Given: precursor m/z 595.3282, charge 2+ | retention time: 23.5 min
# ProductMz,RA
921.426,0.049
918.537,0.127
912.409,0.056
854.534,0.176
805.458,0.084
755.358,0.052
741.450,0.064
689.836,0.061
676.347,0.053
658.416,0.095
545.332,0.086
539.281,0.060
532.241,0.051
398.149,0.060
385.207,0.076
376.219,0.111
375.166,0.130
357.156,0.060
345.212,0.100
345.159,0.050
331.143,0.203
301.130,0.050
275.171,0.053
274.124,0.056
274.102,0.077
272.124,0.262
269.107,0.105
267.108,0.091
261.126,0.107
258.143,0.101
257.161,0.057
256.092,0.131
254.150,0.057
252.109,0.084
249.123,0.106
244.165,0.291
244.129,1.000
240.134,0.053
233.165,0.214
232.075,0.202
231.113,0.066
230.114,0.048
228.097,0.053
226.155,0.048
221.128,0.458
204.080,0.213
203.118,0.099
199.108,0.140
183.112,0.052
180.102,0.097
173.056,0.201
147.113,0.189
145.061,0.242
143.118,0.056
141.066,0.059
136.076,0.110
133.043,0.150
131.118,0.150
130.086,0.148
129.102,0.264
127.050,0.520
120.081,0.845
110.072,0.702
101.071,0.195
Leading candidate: (cam)-DVLM(ox)ISLTPK
Confidence in the match: 0.80
Close rivals: D(cam)VLM(ox)ISLTPK [0.10]
Localization is not certain.
Observed mass: 1188.642 Da
Interpreted peaks, assuming the first:
  244.129 a2+
  244.165 y2+
  129.102 y1-H2O+
  272.124 b2+
  145.061 a1+
  173.056 b1+
  147.113 y1+
  854.534 y8-CH4SO+
  130.086 y1-NH3+
  918.537 y8+
  345.212 y3+
  658.416 y6+
  545.332 y5+
  805.458 y7+
  385.207 b3+
  741.450 y7-CH4SO+
  532.241 b4+
  226.155 y2-H2O+

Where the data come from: The proteins were cleaved with trypsin. Acquisition details: instrument Q Exactive HF, fragmentation HCD.